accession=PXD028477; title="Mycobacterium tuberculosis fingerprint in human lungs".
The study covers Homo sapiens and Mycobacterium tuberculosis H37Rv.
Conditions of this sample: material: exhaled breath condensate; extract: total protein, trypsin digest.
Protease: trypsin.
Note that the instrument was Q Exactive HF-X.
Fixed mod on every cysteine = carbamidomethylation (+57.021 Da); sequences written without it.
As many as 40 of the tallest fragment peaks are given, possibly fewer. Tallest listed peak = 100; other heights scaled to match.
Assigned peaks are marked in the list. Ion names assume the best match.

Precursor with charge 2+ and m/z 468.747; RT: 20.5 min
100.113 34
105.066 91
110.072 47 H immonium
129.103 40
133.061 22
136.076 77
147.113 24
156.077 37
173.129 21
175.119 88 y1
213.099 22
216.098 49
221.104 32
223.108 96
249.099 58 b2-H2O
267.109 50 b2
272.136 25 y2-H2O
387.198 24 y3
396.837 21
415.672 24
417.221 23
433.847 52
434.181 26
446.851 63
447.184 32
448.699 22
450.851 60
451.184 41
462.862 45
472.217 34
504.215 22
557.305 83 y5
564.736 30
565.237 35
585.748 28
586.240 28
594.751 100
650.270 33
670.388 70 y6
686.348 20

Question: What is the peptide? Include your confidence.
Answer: EHLGLPDR
Chance of being right: 98%
Other candidates: none found